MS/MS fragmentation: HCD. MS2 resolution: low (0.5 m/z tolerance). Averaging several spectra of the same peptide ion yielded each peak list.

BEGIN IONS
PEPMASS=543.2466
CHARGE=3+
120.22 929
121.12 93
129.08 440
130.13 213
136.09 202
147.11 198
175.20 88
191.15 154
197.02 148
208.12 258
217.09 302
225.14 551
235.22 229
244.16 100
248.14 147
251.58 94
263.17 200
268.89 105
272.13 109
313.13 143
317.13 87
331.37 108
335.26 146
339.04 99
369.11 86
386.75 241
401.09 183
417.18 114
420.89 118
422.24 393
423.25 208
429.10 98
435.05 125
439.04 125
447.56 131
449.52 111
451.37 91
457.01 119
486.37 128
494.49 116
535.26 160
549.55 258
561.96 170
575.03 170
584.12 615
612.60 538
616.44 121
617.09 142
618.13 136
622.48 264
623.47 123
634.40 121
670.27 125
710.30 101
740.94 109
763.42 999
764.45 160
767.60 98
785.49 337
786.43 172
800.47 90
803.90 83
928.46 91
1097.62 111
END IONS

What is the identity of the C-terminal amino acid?
Residue: lysine (K).

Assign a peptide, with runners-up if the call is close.
FDTS[Phospho]PSKYSISSTK
Confidence: probable, 90%

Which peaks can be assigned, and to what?
120.22 is immonium F | 584.12 is y11-H3PO4++ | 129.08 is y1-H2O+ | 422.24 is y4+ | 785.49 is y7+ | 622.48 is y6+ | 549.55 is y10++ | 235.22 is a2+ | 136.09 is immonium Y | 263.17 is b2+ | 147.11 is y1+ | 786.43 is y7+ isotope | 535.26 is y5+ | 248.14 is y2+ | 335.26 is y3+ | 623.47 is y6+ isotope | 634.40 is y12-H3PO4++ | 1097.62 is y10+ | 740.94 is y13++

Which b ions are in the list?
b2.

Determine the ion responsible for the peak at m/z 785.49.
m/z 785.49 = y7+; the last 7 residues (YSISSTK), charge 1+.

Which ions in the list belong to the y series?
y1, y2, y3, y4, y5, y6, y7, y10 and y13.